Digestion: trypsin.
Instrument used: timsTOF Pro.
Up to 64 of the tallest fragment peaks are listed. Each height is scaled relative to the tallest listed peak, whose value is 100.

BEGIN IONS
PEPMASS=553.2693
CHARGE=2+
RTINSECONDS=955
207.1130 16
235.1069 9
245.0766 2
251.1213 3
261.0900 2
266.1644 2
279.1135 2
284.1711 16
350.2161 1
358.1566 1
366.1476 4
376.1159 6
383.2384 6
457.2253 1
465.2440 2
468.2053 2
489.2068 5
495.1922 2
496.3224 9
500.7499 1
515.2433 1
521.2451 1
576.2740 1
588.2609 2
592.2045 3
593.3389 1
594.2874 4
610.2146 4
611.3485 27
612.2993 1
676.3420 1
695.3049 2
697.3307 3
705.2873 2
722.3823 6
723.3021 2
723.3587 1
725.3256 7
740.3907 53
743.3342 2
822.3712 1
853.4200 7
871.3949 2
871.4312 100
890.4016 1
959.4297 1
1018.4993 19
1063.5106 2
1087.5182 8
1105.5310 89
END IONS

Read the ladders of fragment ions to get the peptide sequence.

The precursor is at m/z 553.2693, its charge is 2+, and its neutral mass is 1104.524 Da.

For the y series, read from the C-terminus and start from water plus a proton (19.018):
y2 284.1711: +265.1533 = a mass that would fit H + K
y3 383.2384: +99.0673 = V
y4 496.3224: +113.0840 = L/I
y5 611.3485: +115.0261 = D
y6 740.3907: +129.0422 = E
y7 871.4312: +131.0405 = M
y8 1018.4993: +147.0681 = F
Spacing between the final y ion and MH+: 87.03 = S

The b series goes from the N-terminus, and its starting value is a proton (1.007):
b2 235.1069: +234.0996 = a mass that would fit A + Y, or F + S, or H + P
b3 366.1476: +131.0407 = M
b4 495.1922: +129.0446 = E
b5 610.2146: +115.0224 = D
b6 723.3021: +113.0875 = L/I
b7 822.3712: +99.0691 = V
b8 959.4297: +137.0585 = H
MH+ less water exceeds the last b ion by 128.09, corresponding to K

This spectrum was matched to SFMEDLVHK, which has a computed mass of 1104.527 Da. The ladders do not distinguish L from I.

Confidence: 0.99
Fragment annotation: 284.1711 -> y2; 383.2384 -> y3; 496.3224 -> y4; 611.3485 -> y5; 740.3907 -> y6; 871.4312 -> y7; 1018.4993 -> y8; 235.1069 -> b2; 366.1476 -> b3; 495.1922 -> b4; 610.2146 -> b5; 723.3021 -> b6; 822.3712 -> b7; 959.4297 -> b8; 593.3389 -> y5-H2O; 722.3823 -> y6-H2O; 723.3587 -> y6-NH3; 853.4200 -> y7-H2O; 500.7499 -> y8-H2O++; 592.2045 -> b5-H2O; 705.2873 -> b6-H2O; 207.1130 -> a2; 695.3049 -> a6; 1105.5310 -> precursor; 245.0766 -> internal ED; 251.1213 -> internal FM-CO; 261.0900 -> internal ME; 279.1135 -> internal FM; 350.2161 -> internal LVH; 358.1566 -> internal EDL; 376.1159 -> internal MED; 457.2253 -> internal EDLV; 465.2440 -> internal DLVH